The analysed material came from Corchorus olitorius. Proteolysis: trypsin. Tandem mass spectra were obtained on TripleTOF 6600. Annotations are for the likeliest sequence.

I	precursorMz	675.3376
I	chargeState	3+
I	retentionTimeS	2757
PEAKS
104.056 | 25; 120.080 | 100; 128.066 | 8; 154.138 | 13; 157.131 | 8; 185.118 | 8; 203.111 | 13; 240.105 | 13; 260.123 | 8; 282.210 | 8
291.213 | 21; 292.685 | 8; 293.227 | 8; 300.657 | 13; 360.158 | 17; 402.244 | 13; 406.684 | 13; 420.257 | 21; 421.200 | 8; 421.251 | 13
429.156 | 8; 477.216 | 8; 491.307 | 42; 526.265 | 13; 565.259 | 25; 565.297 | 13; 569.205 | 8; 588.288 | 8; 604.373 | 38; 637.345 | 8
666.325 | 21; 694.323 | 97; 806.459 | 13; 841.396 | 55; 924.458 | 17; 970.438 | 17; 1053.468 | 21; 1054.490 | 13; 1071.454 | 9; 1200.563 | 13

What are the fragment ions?
- 291.213: y1+ +K(+144.10)
- 420.257: y2+ +E
- 491.307: y3+ +A
- 604.373: y4+ +L
- 806.459: y6+ +MA
- 565.259: b4+
- 694.323: b5+ +E
- 841.396: b6+ +F
- 970.438: b7+ +E
- 1071.454: b8+ +T
- 402.244: y2-H2O+
- 1053.468: b8-H2O+
- 1200.563: b9-H2O+
- 666.325: a5+
- 120.080: imm F

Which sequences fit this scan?
1. (+144.10)-FSGEEFETFMALAEK(+144.10) (99%)